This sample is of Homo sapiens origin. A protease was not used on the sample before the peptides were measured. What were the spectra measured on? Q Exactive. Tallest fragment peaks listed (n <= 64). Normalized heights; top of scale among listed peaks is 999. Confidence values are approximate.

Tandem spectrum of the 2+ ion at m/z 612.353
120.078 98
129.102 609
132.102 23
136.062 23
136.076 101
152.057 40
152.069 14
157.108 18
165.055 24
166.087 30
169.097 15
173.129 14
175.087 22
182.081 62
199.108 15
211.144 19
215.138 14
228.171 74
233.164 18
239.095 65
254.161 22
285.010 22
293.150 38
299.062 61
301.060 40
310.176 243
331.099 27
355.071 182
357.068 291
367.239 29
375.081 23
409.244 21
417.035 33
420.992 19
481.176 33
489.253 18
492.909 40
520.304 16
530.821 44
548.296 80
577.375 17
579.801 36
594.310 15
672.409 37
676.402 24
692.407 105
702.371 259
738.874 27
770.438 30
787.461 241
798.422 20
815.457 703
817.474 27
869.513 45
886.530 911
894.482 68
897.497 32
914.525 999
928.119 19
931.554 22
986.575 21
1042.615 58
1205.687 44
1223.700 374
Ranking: {"RPFFPGLVKY": "near certain, 99%"}
Modified residues: none
Chemical formula: C62H90N14O12
Calculated monoisotopic mass: 1222.6863 Da
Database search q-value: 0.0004
Neutral mass: 1222.691 Da
Peaks accounted for: 182.081 y(1); 310.176 y(2); 409.244 y(3); 676.402 y(6); 254.161 b(2); 548.296 b(4); 702.371 b(6); 815.457 b(7); 914.525 b(8); 1042.615 b(9); 293.150 y(2)-NH3; 798.422 b(7)-NH3; 897.497 b(8)-NH3; 520.304 a(4); 787.461 a(7); 886.530 a(8); 1223.700 precursor; 228.171 internal VK; 489.253 internal PFFP; 136.076 immonium Y